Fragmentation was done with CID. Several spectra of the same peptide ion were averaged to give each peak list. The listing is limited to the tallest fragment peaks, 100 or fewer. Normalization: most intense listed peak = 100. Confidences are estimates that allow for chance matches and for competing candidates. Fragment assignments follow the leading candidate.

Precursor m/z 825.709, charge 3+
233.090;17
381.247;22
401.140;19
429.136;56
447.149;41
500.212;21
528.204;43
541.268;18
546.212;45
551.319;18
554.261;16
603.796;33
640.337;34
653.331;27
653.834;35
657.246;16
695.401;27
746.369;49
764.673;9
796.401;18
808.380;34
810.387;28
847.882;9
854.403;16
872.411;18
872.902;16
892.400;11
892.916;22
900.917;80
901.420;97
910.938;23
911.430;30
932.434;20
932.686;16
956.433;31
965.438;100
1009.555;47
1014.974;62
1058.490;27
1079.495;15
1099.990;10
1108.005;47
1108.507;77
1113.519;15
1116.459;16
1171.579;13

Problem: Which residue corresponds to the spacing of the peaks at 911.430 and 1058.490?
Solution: A residue mass of 147.068, that of phenylalanine (F), matches the observed gap of 147.060.

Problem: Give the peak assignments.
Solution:
mz,ion
796.40,y7
911.43,y8 +D
1058.49,y9 +F
1171.58,y10 +I
808.38,y14++
872.41,y15++ +Q
900.92,y16++ +G
1014.97,y18++ +VE
1079.50,y19++ +E
1108.01,y20++ +G
447.15,b4
546.21,b5 +V
892.40,y16-NH3++
429.14,b4-H2O
528.20,b5-H2O
657.25,b6-H2O
233.09,a2
872.90,y15++ iso1
892.92,y16-NH3++ iso1
901.42,y16++ iso1
1108.51,y20++ iso1

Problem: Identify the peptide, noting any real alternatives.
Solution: EMGEVEGQSEEVIFDHLHATAF
Confidence: almost certain, 99%

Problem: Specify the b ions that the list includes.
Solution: b4 and b5.

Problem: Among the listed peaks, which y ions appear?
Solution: y7, y8, y9, y10, y14, y15, y16, y18, y19 and y20.